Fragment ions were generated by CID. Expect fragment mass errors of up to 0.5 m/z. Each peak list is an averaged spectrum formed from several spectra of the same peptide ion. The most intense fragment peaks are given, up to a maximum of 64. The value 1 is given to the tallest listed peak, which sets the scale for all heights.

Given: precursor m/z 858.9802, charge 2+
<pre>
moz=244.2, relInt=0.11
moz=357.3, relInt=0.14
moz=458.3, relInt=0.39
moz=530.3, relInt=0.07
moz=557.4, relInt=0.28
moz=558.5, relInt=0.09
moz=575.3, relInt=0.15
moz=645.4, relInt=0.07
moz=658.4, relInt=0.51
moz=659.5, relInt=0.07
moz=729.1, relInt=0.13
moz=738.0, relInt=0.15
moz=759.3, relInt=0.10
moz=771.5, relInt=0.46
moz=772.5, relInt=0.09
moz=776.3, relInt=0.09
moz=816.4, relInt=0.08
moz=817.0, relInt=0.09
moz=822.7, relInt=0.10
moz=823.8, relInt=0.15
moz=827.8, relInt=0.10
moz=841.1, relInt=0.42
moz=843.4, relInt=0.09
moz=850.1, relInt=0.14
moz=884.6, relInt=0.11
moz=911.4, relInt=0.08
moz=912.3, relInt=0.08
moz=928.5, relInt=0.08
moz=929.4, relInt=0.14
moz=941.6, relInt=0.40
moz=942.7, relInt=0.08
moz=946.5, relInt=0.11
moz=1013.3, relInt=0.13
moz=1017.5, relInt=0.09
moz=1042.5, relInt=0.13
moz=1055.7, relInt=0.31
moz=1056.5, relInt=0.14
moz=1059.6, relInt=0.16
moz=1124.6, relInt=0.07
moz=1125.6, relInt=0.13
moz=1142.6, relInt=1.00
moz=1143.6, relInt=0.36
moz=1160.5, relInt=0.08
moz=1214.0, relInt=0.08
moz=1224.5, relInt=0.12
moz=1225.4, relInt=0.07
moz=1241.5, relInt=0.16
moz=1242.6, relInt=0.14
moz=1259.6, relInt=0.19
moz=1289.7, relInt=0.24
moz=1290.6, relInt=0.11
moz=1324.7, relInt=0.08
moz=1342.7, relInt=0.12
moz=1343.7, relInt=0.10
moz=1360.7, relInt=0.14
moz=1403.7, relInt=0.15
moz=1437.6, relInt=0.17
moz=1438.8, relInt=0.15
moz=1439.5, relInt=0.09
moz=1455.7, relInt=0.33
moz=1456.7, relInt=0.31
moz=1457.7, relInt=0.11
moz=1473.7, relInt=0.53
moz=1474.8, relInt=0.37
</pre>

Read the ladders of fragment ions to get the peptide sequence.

The neutral mass calculated from the precursor m/z 858.9802 and charge 2+ is 1715.946 Da.

y-ion ladder, read starting at the C-terminus, from H2O plus a proton (19.018):
y2 244.2: +225.2 = a gap that could be K/Q + P
y3 357.3: +113.1 = L/I
y4 458.3: +101.0 = T
y5 557.4: +99.1 = V
y6 658.4: +101.0 = T
y7 771.5: +113.1 = L/I
y8 884.6: +113.1 = L/I
y9 941.6: +57.0 = G
y10 1055.7: +114.1 = N
y11 1142.6: +86.9 = S
y12 1289.7: +147.1 = F
y13 1403.7: +114.0 = N
y14 1474.8: +71.1 = A
From the last y ion to the whole peptide (MH+): 242.2 = a gap that could be E + L/I, or K/Q + N

For the b series, read from the N-terminus and start from a proton (1.007):
b? 575.3: +574.3 = residues not identified by this step
b? 776.3: +201.0 = a gap that could be N + S
b? 946.5: +170.2 = a gap that could be A + V, or G + L/I
b? 1059.6: +113.1 = L/I
b? 1160.5: +100.9 = T
b? 1259.6: +99.1 = V
b? 1360.7: +101.1 = T
b? 1473.7: +113.0 = L/I
From the end of the b ladder to the whole peptide (MH+, less water): 225.2 = a gap that could be K/Q + P

So far the sequence reads [242.2]ANFSNGLLTVTL[225.2], with masses in place of the unread parts. L stands for leucine or isoleucine, which have the same mass.

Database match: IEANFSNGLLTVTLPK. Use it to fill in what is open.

242.2 = IE (calculated 242.127)
225.2 = PK (calculated 225.148)
The peptide's calculated mass is 1715.946 Da.

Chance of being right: 99%
Ion assignments: y2 = 244.2 | y3 = 357.3 | y4 = 458.3 | y5 = 557.4 | y5 M+1 = 558.5 | b5 = 575.3 | y6 = 658.4 | y6 M+1 = 659.5 | y14-H2O++ = 729.1 | y14++ = 738.0 | b7-NH3 = 759.3 | y7 = 771.5 | y7 M+1 = 772.5 | b7 = 776.3 | b8-NH3 = 816.4 | precursor-H2O++ = 850.1 | y8 = 884.6 | b9-H2O = 928.5 | b9-NH3 = 929.4 | y9 = 941.6 | y9 M+1 = 942.7 | b9 = 946.5 | b10-NH3 = 1042.5 | y10 = 1055.7 | y10 M+1 = 1056.5 | b10 = 1059.6 | y11-H2O = 1124.6 | y11-NH3 = 1125.6 | y11 = 1142.6 | y11 M+1 = 1143.6 | b11 = 1160.5 | b12 = 1259.6 | y12 = 1289.7 | y12 M+1 = 1290.6 | b13-H2O = 1342.7 | b13 = 1360.7 | y13 = 1403.7 | b14-H2O = 1455.7 | b14-H2O M+1 = 1456.7 | b14 = 1473.7 | y14 = 1474.8